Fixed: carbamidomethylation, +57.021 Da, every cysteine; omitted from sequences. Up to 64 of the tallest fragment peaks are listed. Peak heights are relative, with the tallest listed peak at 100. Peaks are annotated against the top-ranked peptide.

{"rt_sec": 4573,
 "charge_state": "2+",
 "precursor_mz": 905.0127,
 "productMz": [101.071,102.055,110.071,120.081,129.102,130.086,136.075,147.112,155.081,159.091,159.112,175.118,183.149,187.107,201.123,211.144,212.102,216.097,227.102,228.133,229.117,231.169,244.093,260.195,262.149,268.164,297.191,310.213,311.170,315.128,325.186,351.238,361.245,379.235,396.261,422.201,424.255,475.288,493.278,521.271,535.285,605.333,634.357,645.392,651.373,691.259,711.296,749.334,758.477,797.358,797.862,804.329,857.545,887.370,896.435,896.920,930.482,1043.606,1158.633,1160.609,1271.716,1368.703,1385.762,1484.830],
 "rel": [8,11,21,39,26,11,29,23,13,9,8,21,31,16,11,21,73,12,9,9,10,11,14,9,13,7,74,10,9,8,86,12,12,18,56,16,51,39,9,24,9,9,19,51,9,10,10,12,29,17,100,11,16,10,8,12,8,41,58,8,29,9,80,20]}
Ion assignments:
147.11,y1
260.20,y2
361.25,y3
475.29,y4
645.39,y6
758.48,y7
857.55,y8
1043.61,y10
1158.63,y11
1271.72,y12
1385.76,y13
1484.83,y14
212.10,b3
325.19,b4
424.26,b5
129.10,y1-H2O
130.09,y1-NH3
521.27,b6-NH3
634.36,b7-NH3
297.19,a4
396.26,a5
155.08,int. GP
183.15,int. PL-CO
201.12,int. LD-CO
211.14,int. PL
216.10,int. NT
228.13,int. NL
229.12,int. LD
268.16,int. GPL
310.21,int. PLV
102.06,Imm-E
Candidate: GGPLVNLDGEVIGINTLK [0.99]
Molecular formula: C80H137N21O26
Mass error: +3.6 ppm
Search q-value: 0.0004
Cleavage: one end was not made by the enzyme

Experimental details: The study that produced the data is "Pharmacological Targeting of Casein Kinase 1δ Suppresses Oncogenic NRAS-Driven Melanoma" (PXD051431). The sample material stems from Homo sapiens. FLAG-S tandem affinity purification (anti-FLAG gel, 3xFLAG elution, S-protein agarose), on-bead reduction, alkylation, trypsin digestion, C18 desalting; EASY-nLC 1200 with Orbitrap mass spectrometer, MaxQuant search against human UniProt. Sample conditions: material: cells; treatment: bait: FLAG-S-USP46; extract: tandem affinity purification (anti-FLAG then S-protein). The protein sample was treated with trypsin for digestion. Which instrument and fragmentation? Q Exactive and HCD.